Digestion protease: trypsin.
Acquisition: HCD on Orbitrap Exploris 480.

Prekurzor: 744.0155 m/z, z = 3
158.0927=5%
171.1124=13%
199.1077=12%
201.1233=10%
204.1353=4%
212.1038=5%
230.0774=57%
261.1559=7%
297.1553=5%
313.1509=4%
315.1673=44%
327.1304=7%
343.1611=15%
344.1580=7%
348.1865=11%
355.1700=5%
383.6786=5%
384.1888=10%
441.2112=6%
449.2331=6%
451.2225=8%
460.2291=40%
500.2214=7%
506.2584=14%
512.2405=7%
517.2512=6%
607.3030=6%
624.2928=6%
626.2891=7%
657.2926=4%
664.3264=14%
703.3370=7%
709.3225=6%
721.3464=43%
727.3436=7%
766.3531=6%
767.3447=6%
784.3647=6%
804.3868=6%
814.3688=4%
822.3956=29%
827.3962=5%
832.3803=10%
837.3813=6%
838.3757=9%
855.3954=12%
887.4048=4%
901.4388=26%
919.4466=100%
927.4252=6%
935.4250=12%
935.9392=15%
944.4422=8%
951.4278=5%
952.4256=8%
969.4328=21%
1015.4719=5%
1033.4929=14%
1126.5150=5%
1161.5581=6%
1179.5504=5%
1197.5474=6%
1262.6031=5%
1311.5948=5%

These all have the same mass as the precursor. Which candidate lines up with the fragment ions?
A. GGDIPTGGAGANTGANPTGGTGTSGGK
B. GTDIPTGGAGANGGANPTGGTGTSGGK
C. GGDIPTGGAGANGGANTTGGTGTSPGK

Option A: GGDIPTGGAGANTGANPTGGTGTSGGK. Matching the b and y ions to the spectrum gives 21 for A, 19 for B and 5 for C.

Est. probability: 0.99
Identified fragments: int. PT-CO 171.1124, int. PT 199.1077, y2 204.1353, int. NP 212.1038, b3 230.0774, y3 261.1559, int. NPT 313.1509, a4 315.1673, b4 343.1611, int. GANT 344.1580, y4 348.1865, int. ANPT 384.1888, int. PTGGAG 441.2112, y5 449.2331, y11-H2O^2 451.2225, y11^2 460.2291, y6 506.2584, y12^2 517.2512, y7 607.3030, y8 664.3264, y9-H2O 703.3370, y9 721.3464, y10-H2O 804.3868, y10 822.3956, y22-NH3^2 887.4048, y11-H2O 901.4388, y11 919.4466, y23-NH3^2 935.9392, y23^2 944.4422, b12-NH3 951.4278, y12-H2O 1015.4719, y12 1033.4929, b14 1126.5150, y14 1161.5581, b15-H2O 1179.5504, b15 1197.5474, y15 1262.6031, b16 1311.5948